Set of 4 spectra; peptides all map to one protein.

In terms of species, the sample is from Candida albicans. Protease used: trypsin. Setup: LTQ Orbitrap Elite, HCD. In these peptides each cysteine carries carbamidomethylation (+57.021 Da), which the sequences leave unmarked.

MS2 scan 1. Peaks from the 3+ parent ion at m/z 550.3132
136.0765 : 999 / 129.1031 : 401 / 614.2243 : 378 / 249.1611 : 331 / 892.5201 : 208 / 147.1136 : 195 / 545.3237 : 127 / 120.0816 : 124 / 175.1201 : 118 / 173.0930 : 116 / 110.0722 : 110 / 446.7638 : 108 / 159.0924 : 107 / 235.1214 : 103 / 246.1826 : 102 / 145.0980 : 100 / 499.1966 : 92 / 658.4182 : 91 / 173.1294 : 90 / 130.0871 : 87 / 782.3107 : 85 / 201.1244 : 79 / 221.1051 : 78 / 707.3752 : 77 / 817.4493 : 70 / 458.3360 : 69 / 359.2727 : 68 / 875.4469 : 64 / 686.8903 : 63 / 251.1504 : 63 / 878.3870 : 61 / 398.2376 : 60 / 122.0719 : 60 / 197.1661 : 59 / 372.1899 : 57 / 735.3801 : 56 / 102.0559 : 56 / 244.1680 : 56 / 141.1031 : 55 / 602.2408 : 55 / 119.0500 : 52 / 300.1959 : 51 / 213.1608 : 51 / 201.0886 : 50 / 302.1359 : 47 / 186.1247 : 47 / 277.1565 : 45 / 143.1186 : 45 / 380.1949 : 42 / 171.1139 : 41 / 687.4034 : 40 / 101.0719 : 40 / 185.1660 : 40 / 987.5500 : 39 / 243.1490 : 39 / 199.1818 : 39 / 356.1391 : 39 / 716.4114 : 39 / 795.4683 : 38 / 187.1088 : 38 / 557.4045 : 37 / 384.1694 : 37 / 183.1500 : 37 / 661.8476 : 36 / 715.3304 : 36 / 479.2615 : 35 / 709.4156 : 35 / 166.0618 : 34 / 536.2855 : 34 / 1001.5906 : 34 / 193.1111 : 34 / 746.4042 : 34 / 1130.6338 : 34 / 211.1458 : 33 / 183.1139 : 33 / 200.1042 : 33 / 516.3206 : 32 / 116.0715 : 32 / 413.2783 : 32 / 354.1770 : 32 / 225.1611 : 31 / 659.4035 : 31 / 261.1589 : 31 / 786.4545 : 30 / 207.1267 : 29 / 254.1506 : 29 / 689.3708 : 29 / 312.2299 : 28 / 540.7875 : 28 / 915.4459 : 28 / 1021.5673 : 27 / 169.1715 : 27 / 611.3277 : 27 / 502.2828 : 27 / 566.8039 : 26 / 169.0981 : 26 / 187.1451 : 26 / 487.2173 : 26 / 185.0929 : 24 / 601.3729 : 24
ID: YLGGKEDDITVVLVK
Conf.: 99%
Not ruled out: -
Fragment matches:
136.0765,immonium Y
129.1031,y1-18
249.1611,a2
147.1136,y1
246.1826,y2
130.0871,y1-17
458.3360,y4
686.8903,y13^2+
878.3870,b8
372.1899,internal GGKE
102.0559,immonium E
277.1565,b2
557.4045,y5
1001.5906,y9
1130.6338,y10
413.2783,internal ITVV
312.2299,internal VVL
Probable second peptide in the scan: LHEVIDPIAQFQNK (3+, m/z 551.30): b2 251.1504, y2 261.1589, b3 380.1949, b4 479.2615, y4 536.2855, b6 707.3752, y6 735.3801

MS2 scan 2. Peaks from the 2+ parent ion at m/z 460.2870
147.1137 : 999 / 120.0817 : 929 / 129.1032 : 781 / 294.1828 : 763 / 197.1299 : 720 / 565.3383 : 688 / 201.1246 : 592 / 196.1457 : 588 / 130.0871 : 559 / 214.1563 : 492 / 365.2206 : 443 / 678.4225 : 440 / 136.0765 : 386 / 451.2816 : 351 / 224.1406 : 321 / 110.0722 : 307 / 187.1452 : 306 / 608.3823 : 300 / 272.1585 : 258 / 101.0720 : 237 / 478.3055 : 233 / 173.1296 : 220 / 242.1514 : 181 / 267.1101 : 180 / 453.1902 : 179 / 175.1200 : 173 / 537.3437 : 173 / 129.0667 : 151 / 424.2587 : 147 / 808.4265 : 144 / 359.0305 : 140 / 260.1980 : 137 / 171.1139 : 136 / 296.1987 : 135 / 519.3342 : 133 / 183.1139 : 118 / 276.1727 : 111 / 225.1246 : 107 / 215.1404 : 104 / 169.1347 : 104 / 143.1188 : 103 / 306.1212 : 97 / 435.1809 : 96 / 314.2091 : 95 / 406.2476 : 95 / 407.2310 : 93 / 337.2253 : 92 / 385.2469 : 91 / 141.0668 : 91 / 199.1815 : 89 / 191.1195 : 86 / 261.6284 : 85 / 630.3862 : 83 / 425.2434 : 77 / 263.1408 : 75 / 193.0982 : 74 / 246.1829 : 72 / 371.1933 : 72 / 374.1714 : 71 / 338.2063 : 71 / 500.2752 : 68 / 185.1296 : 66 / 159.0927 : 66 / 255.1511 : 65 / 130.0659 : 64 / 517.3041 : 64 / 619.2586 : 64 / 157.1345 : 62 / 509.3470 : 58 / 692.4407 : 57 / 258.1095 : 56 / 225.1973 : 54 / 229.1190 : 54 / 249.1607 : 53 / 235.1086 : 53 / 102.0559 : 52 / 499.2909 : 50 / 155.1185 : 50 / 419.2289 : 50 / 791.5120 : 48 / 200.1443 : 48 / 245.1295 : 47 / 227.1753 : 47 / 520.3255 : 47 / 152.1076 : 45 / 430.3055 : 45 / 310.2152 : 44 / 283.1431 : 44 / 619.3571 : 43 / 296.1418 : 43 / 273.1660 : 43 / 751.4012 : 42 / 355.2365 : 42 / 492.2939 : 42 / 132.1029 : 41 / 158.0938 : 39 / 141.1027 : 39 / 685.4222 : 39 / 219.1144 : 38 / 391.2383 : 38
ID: QLLSLAFK
Conf.: 99%
Not ruled out: -
Fragment matches:
147.1137,y1
120.0817,immonium F
129.1032,y1-18
294.1828,y2
565.3383,y5
201.1246,internal LS
130.0871,y1-17
214.1563,a2
365.2206,y3
678.4225,y6
451.2816,parent-18^2+
224.1406,b2-18
608.3823,b6-18
101.0720,a1
478.3055,y4
173.1296,internal LS-28
242.1514,b2
537.3437,b5-18
424.2587,b4-18
296.1987,internal LLS-18
183.1139,internal LS-18
276.1727,y2-18
225.1246,b2-17
314.2091,internal LLS
337.2253,b3-18
385.2469,internal LSLA
199.1815,internal LL-28
191.1195,internal AF-28
425.2434,b4-17
338.2063,b3-17
185.1296,internal LA
157.1345,internal LA-28
419.2289,internal SLAF
791.5120,y7
227.1753,internal LL
355.2365,b3
219.1144,internal AF

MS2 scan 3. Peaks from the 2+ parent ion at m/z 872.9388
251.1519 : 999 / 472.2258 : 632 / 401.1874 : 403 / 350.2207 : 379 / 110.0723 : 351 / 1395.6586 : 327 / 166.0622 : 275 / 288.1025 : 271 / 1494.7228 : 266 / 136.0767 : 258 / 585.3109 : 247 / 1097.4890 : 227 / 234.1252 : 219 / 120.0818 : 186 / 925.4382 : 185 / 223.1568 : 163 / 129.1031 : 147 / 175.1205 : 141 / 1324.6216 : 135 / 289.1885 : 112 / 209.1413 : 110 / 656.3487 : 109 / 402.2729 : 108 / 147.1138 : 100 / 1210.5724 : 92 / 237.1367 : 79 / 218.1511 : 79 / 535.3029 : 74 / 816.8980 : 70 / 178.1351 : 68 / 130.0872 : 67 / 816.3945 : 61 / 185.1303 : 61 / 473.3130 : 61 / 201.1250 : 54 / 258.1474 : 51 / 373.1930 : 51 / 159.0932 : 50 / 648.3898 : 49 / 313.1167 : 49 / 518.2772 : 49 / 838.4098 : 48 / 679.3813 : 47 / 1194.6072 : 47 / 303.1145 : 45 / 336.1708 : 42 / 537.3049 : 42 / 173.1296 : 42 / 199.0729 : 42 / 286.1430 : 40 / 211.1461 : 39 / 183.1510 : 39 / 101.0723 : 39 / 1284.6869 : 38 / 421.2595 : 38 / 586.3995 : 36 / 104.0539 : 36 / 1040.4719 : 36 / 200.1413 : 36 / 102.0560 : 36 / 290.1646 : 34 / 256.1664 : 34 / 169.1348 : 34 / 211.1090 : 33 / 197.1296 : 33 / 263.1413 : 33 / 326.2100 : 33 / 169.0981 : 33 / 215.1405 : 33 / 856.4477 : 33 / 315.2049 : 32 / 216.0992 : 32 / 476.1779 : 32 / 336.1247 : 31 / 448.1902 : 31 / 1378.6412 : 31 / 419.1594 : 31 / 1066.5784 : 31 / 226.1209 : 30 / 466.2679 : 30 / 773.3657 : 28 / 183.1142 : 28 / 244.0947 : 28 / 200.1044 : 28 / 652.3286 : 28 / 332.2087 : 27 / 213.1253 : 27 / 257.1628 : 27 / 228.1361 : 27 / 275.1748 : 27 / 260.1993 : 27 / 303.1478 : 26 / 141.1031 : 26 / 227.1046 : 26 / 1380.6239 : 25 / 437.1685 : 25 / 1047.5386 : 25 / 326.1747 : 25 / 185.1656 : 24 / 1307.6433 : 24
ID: LHVANLGDSWCGLFR
Conf.: 99%
Not ruled out: -
Fragment matches:
251.1519,b2
350.2207,b3
110.0723,immonium H
1395.6586,y12
1494.7228,y13
1097.4890,y9
120.0818,immonium F
925.4382,y7
223.1568,a2
175.1205,y1
1324.6216,y11
209.1413,internal HV-28
1210.5724,y10
237.1367,internal HV
535.3029,b5
816.8980,y14^2+ isotope
816.3945,y14^2+
159.0932,immonium W
648.3898,b6
518.2772,b5-17
838.4098,y6
286.1430,internal LGD
421.2595,b4
1040.4719,y8
200.1413,internal NL-28
1378.6412,y12-17
652.3286,y5
332.2087,b3-18
228.1361,internal NL

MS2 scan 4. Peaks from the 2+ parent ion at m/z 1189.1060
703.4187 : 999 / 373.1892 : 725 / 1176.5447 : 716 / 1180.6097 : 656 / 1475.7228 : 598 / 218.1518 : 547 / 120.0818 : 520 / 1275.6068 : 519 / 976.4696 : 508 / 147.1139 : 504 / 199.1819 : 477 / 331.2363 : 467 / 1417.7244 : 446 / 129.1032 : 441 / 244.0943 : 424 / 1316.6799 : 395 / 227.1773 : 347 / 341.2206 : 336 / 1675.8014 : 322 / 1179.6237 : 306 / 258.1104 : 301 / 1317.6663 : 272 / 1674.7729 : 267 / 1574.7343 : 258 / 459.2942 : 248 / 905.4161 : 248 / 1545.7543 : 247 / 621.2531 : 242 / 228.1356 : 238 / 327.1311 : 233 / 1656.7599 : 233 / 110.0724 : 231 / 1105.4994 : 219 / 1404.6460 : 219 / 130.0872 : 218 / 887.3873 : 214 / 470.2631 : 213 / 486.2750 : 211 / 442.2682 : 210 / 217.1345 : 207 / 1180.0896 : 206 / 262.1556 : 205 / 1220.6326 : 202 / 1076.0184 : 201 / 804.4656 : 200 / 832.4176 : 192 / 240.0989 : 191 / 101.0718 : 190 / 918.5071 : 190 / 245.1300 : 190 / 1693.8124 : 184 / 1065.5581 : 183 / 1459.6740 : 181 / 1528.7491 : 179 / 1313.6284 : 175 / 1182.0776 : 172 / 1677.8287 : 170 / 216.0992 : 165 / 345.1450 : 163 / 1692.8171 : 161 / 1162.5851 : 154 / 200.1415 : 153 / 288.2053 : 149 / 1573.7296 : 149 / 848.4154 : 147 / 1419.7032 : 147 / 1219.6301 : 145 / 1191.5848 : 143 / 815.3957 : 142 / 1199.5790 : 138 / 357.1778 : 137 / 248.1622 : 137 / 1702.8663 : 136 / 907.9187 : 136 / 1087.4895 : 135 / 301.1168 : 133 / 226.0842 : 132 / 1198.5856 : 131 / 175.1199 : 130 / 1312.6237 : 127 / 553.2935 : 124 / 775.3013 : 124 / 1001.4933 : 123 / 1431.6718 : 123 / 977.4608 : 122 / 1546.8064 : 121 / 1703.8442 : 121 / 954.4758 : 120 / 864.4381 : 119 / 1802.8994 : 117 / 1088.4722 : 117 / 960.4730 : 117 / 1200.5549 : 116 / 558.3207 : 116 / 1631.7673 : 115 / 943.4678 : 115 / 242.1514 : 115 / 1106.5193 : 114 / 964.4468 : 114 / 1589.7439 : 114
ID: LINETNFQTHNFNTPFQLAK
Conf.: 99%
Not ruled out: -
Fragment matches:
703.4187,y6
373.1892,internal PFQ
1180.6097,parent-17^2+
218.1518,y2
120.0818,immonium F
147.1139,y1
199.1819,a2
331.2363,y3
1417.7244,y12
129.1032,y1-18
244.0943,internal NE
1316.6799,y11
227.1773,b2
341.2206,b3
1675.8014,y14-17
1179.6237,y10
1674.7729,b14
1574.7343,b13 isotope
459.2942,y4
1545.7543,y13
228.1356,internal IN
1656.7599,b14-18
110.0724,immonium H
130.0872,y1-17
470.2631,b4
486.2750,internal PFQL
442.2682,y4-17
217.1345,internal PF-28
1180.0896,parent-18^2+
1076.0184,y18^2+
804.4656,y7
832.4176,b7
101.0718,immonium Q
918.5071,y8
245.1300,internal PF
1693.8124,y14 isotope
1065.5581,y9
1459.6740,b12
1528.7491,y13-17
1313.6284,b11 isotope
216.0992,internal TN
1692.8171,y14
1162.5851,y10-17
200.1415,y2-18
1573.7296,b13
815.3957,b7-17
1199.5790,b10 isotope
357.1778,internal INE
226.0842,internal NE-18
1198.5856,b10
1312.6237,b11
553.2935,b5-18
954.4758,y16^2+
960.4730,b8
943.4678,b8-17
242.1514,internal QL

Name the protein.
Protein phosphatase (PTC7, A0A1D8PL06).

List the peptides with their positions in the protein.
QLLSLAFK (162-169), LHVANLGDSWCGLFR (195-209), LINETNFQTHNFNTPFQLAK (213-232), YLGGKEDDITVVLVK (334-348).

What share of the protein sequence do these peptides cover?
17% coverage, from 58 of 350 residues.